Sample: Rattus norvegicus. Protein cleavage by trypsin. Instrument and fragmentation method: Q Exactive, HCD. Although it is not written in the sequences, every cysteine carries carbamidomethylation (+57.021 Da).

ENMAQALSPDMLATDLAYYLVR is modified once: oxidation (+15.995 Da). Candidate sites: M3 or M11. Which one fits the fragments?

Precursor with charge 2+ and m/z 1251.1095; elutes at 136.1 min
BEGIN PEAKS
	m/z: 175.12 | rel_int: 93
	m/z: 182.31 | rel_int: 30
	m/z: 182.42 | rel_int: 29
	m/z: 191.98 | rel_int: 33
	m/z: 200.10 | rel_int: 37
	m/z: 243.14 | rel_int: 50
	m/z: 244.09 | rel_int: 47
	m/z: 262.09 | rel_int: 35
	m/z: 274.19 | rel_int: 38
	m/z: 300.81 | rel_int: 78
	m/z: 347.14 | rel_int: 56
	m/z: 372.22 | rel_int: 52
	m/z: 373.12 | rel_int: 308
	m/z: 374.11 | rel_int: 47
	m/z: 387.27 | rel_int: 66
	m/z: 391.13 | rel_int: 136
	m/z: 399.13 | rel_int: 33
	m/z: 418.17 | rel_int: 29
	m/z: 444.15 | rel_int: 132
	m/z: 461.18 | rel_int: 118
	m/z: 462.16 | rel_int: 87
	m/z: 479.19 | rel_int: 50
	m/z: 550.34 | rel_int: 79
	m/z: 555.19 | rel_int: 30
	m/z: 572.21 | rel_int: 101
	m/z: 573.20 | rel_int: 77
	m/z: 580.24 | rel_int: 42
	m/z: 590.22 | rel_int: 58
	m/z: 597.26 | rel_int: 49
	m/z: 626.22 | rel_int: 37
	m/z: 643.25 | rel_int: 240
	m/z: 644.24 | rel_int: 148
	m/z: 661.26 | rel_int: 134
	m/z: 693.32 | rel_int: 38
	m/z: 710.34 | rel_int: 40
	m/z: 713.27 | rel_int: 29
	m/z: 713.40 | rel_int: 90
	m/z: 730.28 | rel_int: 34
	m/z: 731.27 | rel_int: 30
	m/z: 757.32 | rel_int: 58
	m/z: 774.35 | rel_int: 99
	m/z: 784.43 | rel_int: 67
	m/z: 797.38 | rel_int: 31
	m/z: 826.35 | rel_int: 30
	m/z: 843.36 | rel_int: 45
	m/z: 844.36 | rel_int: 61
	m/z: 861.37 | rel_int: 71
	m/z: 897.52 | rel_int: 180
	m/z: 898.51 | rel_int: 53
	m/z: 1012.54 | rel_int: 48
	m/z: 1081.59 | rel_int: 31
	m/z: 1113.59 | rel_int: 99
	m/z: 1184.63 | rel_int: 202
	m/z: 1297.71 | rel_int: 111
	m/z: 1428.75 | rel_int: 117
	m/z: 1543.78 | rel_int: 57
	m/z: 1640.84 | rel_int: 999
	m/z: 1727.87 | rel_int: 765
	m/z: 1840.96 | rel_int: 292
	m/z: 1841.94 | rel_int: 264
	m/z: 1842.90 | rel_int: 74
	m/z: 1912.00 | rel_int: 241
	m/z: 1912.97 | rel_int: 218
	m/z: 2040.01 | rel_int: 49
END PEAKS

Position of the modification: M3. Written out: ENM(+15.99)AQALSPDMLATDLAYYLVR. With the modification on M3 there is a fit to y14 at 1640.84, y15 at 1727.87 and y16 at 1840.96; with it on M11 there is not.

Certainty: high
Peak annotations: y1 at 175.12, AQ internal at 200.10, b2 at 244.09, NM(+15.99) internal at 262.09, y2 at 274.19, M(+15.99)AQ internal at 347.14, b3-H2O at 373.12, y3 at 387.27, b3 at 391.13, M(+15.99)AQA internal at 418.17, b4-H2O at 444.15, NM(+15.99)AQ internal at 461.18, b4 at 462.16, y4 at 550.34, b5-H2O at 572.21, b5-NH3 at 573.20, b5 at 590.22, b6-CH4SO at 597.26, b6-H2O at 643.25, b6-NH3 at 644.24, b6 at 661.26, b7-CH4SO at 710.34, y5 at 713.40, b7-NH3 at 757.32, b7 at 774.35, y6 at 784.43, b8-CH4SO at 797.38, b8-H2O at 843.36, b8-NH3 at 844.36, b8 at 861.37, y7 at 897.52, y8 at 1012.54, y9 at 1113.59, y10 at 1184.63, y11 at 1297.71, y12 at 1428.75, y13 at 1543.78, y14 at 1640.84, y15 at 1727.87, y16 at 1840.96, y17 at 1912.00